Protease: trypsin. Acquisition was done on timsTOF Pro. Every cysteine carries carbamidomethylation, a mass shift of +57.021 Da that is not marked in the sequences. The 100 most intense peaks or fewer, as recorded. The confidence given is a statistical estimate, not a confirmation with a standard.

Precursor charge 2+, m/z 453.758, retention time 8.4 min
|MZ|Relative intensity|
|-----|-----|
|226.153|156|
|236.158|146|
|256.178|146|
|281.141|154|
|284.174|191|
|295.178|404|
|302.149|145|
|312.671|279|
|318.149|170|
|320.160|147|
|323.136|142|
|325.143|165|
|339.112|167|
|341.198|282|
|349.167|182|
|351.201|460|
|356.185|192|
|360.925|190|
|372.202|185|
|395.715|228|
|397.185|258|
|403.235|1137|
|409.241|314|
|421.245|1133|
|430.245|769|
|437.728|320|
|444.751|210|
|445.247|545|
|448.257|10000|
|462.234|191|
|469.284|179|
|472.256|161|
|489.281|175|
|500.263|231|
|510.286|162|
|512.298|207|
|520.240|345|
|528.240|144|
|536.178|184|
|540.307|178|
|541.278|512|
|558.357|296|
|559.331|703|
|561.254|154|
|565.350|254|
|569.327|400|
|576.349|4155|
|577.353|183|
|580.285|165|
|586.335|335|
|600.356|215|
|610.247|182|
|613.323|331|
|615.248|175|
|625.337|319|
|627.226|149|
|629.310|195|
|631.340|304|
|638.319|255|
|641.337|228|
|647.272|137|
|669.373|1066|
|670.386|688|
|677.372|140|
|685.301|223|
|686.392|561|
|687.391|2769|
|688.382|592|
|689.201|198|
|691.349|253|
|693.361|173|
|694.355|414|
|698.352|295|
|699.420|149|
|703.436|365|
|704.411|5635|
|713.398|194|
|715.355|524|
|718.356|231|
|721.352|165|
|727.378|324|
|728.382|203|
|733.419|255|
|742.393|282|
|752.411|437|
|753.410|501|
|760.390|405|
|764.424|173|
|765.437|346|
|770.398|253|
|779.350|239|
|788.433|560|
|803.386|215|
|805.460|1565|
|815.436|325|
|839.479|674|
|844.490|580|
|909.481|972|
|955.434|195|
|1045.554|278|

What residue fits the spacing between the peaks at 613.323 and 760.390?
That is a gap of 147.067, so it matches phenylalanine (F) (residue mass 147.068).

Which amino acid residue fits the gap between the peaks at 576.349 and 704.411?
Gap of 128.062 observed, consistent with residue mass 128.059 for glutamine (Q).

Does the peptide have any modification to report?
Negative.

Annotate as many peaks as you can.
351.201: y3+
448.257: y4+
576.349: y5+
704.411: y6+
805.460: y7+
403.235: y7++
613.323: b6+
760.390: b7+
430.245: y4-H2O+
559.331: y5-NH3+
687.391: y6-NH3+
788.433: y7-NH3+
742.393: b7-H2O+
444.751: precursor-H2O++
445.247: precursor-NH3++
226.153: internal KP
302.149: internal PGF
577.353: y5+ isotope

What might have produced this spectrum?
TTQKPGFK
Confidence in the match: 99%